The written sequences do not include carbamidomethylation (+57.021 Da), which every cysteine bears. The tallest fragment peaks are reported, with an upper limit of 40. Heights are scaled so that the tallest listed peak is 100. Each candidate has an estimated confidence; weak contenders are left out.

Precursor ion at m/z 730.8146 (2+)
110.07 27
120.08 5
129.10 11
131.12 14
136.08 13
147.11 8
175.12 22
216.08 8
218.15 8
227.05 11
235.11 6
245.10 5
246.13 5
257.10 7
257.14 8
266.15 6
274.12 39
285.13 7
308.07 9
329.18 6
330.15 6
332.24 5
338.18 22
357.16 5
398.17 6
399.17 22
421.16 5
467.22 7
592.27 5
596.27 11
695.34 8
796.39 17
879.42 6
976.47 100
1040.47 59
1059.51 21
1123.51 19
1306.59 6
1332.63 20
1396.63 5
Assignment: ICM[+15.9949]PM[+15.9949]TVEEYR 99%
Modifications: oxidation on M3 and oxidation on M5 | Calculated monoisotopic mass: 1459.6146 Da | Error: +0.1 ppm | Matched intensity: 58% | Bond coverage: 8 of 10 | Measured neutral mass: 1459.615 Da | Order taken from the database: I1-C2, P4-M5
Peak identities:
136.08,imm. Y
175.12,y1
246.13,a2
274.12,b2
338.18,y2
357.16,b3-64
421.16,b3
467.22,y3
596.27,y4
695.34,y5
796.39,y6
879.42,y7-64
976.47,y8-64
1040.47,y8
1123.51,y9-64

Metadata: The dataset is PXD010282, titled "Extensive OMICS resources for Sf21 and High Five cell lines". Species listed for the study: Spodoptera frugiperda and Trichoplusia ni. Sample conditions: strain: Sf21; material: cells; extract: tryptic peptides, high pH reversed-phase prefractionated; method: MaxQuant Andromeda peak list, HCD FTMS. The protein sample was treated with trypsin for digestion. Fragment peaks have been charge-reduced to 1+ wherever their charge could be determined.